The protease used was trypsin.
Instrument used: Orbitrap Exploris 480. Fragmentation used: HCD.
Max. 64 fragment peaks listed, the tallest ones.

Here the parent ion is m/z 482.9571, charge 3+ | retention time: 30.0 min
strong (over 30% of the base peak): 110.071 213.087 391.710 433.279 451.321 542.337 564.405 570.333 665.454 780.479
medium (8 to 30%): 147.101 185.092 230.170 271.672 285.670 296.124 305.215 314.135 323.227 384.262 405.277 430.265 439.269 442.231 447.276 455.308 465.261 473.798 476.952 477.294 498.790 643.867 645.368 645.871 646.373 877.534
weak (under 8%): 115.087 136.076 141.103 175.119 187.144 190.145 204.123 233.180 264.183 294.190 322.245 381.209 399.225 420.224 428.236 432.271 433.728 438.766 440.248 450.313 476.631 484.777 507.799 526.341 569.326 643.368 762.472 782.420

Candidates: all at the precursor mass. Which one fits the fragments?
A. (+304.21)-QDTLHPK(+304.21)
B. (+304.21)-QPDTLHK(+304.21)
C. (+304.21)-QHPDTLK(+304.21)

Chosen: C ((+304.21)-QHPDTLK(+304.21)). A count of matched b and y ions gives 4 for A, 5 for B and 12 for C.

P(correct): 99%
Peak assignments: b2 (570.333), y1 (451.321), immonium H (110.071), y3 (665.454), a2 (542.337), b4++ (391.710), y4 (780.479), int PD (213.087), y2 (564.405), y5++ (439.269), y5 (877.534), int PDT (314.135), b2++ (285.670), int PD-CO (185.092), y5-H2O++ (430.265), b5++ (442.231), int PDT-H2O (296.124), precursor-H2O+++ (476.952), precursor-H2O+++ isotope (477.294), a1 (405.277), tag ion (305.215), y6++ (507.799), y4-H2O (762.472), b4 (782.420)